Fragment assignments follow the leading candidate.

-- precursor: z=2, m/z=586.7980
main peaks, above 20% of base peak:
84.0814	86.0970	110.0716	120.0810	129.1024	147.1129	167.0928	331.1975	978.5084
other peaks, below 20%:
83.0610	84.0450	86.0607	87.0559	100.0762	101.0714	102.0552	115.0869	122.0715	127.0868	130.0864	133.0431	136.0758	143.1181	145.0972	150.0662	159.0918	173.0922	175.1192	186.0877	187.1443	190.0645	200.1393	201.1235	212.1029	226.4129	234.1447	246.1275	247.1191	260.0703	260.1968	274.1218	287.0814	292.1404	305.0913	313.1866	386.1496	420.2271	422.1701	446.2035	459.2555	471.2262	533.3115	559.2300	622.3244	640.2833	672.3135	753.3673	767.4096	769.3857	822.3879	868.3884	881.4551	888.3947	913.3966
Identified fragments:
| m/z | ion |
|---|---|
| 147.1129 | y1 +K |
| 260.1968 | y2 +L |
| 420.2271 | y3 +C(+57.02) |
| 533.3115 | y4 +I |
| 767.4096 | y6 +SF |
| 881.4551 | y7 +N |
| 978.5084 | y8 +P |
| 292.1404 | b2 +(+57.02)-HP |
| 640.2833 | b5 +NSF |
| 753.3673 | b6 +I |
| 913.3966 | b7 +C(+57.02) |
| 129.1024 | y1-18 |
| 130.0864 | y1-17 |
| 167.0928 | a1 |
| 212.1029 | internal PN |
| 246.1275 | internal IC(+57.02)-28 |
| 274.1218 | internal IC(+57.02) |
| 446.2035 | internal PNSF |
| 84.0814 | K-17 immonium |
| 86.0970 | L/I immonium |
| 87.0559 | N immonium |
| 110.0716 | H immonium |
| 120.0810 | F immonium |
| 133.0431 | C(cam) immonium |
ID: (+57.02)-HPNSFIC(+57.02)LK (toss-up, 55%); H(+57.02)PNSFIC(+57.02)LK (long shot, 35%)
Protein match: Mimecan (OGN, P20774); Observed mass: 1171.581 Da

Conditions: Material from Homo sapiens was analysed. Recorded for this sample: material: Achilles tendon biopsy; clinical group: acute Achilles tendon rupture; method: C18 nanoLC, Q Exactive HF, data-dependent HCD. The peptides result from digestion with trypsin. Ions fragmented via HCD.